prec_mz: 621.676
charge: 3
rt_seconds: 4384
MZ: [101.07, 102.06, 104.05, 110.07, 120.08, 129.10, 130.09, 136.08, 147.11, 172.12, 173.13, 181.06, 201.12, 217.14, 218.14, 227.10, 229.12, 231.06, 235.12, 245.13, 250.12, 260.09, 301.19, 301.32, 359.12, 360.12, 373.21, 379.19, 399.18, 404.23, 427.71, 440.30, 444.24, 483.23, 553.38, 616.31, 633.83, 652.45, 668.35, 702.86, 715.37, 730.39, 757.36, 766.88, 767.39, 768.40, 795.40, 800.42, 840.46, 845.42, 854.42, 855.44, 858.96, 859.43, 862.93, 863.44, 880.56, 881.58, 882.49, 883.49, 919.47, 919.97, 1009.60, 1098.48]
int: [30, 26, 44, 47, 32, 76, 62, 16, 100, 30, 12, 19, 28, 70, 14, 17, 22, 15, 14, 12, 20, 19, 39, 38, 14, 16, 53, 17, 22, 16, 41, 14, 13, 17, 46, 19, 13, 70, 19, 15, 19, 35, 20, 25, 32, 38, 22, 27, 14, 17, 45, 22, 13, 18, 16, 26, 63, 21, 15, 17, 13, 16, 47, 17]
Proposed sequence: ARVLLVIDEPHTDWAK [99%]
PTMs: none
Molecular formula: C85H135N23O24
Calculated monoisotopic mass: 1862.0050 Da
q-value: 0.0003
Source protein: Synapsin-1 (Syn1, O88935)
Species: Mus musculus
Measured neutral mass: 1862.006 Da
Specificity: one end was not made by the enzyme
Residues the ladder does not order: A1-L4, H11-D13, W14-A15
Annotated peaks: imm E at 102.06, imm H at 110.07, y1-H2O at 129.10, y1-NH3 at 130.09, y1 at 147.11, y2-NH3 at 201.12, y6 2+ at 379.19, y3 at 404.23, y7 2+ at 427.71, b4 at 440.30, y8-H2O 2+ at 483.23, b5 at 553.38, b6 at 652.45, b13 2+ at 730.39, y6 at 757.36, y7 at 854.42, b15 2+ at 858.96, b8 at 880.56, b9 at 1009.60, y9 at 1098.48

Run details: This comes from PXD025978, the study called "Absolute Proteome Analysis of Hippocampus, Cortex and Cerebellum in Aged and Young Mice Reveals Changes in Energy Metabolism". Sample species: Mus musculus. Sample conditions: strain: C57BL/10J; extract: SDS lysate, MED FASP LysC and trypsin digest. Enzyme used for proteolysis: trypsin. Recorded with HCD fragmentation (instrument: Q Exactive HF).